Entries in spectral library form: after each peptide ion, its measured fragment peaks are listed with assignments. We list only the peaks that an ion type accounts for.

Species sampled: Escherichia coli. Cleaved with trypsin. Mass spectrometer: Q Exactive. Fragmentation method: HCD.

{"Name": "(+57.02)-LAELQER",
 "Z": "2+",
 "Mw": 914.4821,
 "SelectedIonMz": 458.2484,
 "data": [[745.382,133,"y6"],[674.345,150,"y5"],[656.332,31,"y5-H2O"],[545.304,122,"y4"],[432.220,40,"y3"],[415.193,17,"y3-NH3"],[371.192,20,"b3"],[304.161,19,"y2"],[287.135,17,"y2-NH3"],[286.148,22,"y2-H2O"],[242.150,60,"b2"],[214.155,221,"a2"],[201.087,75,"internal AE"],[175.119,155,"y1"],[173.092,133,"internal AE-CO"],[158.092,40,"y1-NH3"],[143.118,999,"a1"],[112.087,20,"immonium R-NH3"],[102.055,86,"immonium E"],[101.071,50,"immonium Q"],[86.097,197,"immonium L/I"],[84.044,63,"immonium E-H2O"]]}
Confidence: good